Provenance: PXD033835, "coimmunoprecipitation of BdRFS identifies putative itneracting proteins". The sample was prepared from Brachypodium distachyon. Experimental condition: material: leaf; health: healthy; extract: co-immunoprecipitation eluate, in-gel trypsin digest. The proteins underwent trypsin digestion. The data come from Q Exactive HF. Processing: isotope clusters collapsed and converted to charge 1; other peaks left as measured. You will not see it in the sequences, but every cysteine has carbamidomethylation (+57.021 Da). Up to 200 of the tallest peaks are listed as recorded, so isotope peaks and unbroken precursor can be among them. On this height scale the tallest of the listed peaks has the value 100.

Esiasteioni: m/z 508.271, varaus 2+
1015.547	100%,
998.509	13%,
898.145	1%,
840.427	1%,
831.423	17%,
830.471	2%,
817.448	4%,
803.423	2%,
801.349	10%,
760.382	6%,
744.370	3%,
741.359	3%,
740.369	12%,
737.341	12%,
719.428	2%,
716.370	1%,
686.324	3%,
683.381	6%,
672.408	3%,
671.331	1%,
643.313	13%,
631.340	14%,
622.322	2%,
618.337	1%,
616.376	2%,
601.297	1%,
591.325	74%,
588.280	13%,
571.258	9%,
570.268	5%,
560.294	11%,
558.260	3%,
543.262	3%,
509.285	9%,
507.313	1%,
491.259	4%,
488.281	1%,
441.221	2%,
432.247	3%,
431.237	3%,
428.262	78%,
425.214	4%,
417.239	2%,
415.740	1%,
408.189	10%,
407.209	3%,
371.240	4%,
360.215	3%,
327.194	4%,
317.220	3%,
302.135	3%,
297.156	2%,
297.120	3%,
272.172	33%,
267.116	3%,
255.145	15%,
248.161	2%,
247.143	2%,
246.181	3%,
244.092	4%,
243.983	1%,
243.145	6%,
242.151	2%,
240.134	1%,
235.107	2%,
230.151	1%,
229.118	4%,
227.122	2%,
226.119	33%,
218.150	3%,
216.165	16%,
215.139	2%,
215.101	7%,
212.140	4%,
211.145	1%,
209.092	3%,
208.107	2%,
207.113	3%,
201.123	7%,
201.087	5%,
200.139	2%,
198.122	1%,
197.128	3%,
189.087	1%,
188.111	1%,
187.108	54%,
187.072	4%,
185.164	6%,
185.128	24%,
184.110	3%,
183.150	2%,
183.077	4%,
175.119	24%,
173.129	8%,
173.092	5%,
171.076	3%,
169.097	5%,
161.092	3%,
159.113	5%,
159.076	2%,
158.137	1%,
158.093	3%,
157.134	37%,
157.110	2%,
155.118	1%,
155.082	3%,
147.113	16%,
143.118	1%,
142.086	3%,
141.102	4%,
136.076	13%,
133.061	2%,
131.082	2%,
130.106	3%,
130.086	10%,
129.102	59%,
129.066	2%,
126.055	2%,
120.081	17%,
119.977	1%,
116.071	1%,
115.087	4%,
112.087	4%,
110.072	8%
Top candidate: QAD[-18.0106]KYGVPR [fairly confident, 90%]
Monoisotopic mass: 1014.5247 Da; Precursor neutral mass: 1014.527 Da; Order taken from the database: Q1-D3
Peak identities:
m/z 428.262: y4
m/z 591.325: y5
m/z 272.172: y2
m/z 175.119: y1
m/z 255.145: y2-NH3
m/z 588.280: b5
m/z 136.076: imm Y
m/z 408.189: b4-NH3
m/z 570.268: b5-H2O
m/z 371.240: y3
m/z 112.087: imm R-NH3
m/z 425.214: b4
m/z 183.077: b2-NH3
m/z 360.215: y6^2+
m/z 158.093: y1-NH3
m/z 744.370: b7
m/z 297.120: b3
m/z 157.110: y1-H2O
m/z 297.156: AD[-18.0106]K internal
m/z 716.370: a7